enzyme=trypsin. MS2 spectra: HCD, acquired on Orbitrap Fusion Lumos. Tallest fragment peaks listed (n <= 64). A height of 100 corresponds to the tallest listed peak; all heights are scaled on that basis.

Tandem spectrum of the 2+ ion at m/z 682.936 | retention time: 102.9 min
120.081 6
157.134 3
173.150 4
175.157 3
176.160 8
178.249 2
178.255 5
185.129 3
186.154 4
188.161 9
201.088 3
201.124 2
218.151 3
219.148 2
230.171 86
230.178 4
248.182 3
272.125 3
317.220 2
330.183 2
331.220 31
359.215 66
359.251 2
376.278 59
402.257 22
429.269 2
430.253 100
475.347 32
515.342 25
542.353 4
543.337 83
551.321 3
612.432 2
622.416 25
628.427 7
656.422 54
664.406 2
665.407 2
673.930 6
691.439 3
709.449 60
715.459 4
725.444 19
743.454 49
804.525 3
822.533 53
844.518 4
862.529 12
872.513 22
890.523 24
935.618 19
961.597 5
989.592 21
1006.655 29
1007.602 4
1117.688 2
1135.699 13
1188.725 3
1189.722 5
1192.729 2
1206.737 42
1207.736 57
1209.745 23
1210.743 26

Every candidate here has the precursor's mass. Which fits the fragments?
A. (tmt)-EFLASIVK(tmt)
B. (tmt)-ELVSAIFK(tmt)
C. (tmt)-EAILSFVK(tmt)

C = (tmt)-EAILSFVK(tmt).

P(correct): 99%
Assigned peaks:
ion	m/z
y(1)	376.278
y(2)	475.347
y(3)	622.416
y(4)	709.449
y(5)	822.533
y(6)	935.618
y(7)	1006.655
b(1)	359.215
b(2)	430.253
b(3)	543.337
b(4)	656.422
b(5)	743.454
b(6)	890.523
b(7)	989.592
y(1)-NH3	359.251
y(4)-H2O	691.439
y(5)-H2O	804.525
b(5)-H2O	725.444
b(6)-H2O	872.513
a(1)	331.220
a(2)	402.257
a(3)	515.342
a(4)	628.427
a(5)	715.459
a(6)	862.529
a(7)	961.597
parent-H2O^2	673.930
AI-CO internal	157.134
AI internal	185.129
LS internal	201.124
F immonium	120.081
intact tag	230.171